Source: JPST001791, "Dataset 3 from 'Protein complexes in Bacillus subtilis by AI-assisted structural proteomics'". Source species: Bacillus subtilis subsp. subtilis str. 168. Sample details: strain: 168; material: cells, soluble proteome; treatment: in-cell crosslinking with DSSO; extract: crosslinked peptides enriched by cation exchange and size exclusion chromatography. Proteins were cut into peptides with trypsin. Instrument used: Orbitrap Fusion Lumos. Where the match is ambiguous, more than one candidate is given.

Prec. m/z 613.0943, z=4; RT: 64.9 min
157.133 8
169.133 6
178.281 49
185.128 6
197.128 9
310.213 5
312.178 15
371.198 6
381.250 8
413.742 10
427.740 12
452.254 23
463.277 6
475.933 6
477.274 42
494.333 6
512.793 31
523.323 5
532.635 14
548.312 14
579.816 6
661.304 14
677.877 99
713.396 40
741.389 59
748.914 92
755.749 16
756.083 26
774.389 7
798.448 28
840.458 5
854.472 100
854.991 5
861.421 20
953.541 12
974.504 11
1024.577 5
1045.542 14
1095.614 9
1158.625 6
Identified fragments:
b8: 854.472
y12++: 677.877
y14++: 748.914
b7: 741.389
b9++: 477.274
y13++: 713.396
b10++: 512.793
y15++: 798.448
y21+++ isotope: 756.083
y12+++: 452.254
y7: 861.421
y21+++: 755.749
y2: 312.178
y5: 661.304
b11++: 548.312
y9: 1045.542
y15+++: 532.635
b8++: 427.740
b9: 953.541
y8: 974.504
internal PV: 197.128
b11: 1095.614
a2: 157.133
internal APVL: 381.250
y6: 774.389
y13+++: 475.933
internal PVLAL: 494.333
y10++: 579.816
internal PV-CO: 169.133
b7++: 371.198
y10: 1158.625
b2: 185.128
b10: 1024.577
internal PVL: 310.213
y16++: 854.991
Best match: AIVRDGEIVAAPVLALSLSFDHR (99%)
Elemental formula: C110H181N31O32; Precursor error: -0.3 ppm; Intensity explained: 91%; Bond coverage: 13 of 22; Organism: Bacillus subtilis; Precursor neutral mass: 2448.348 Da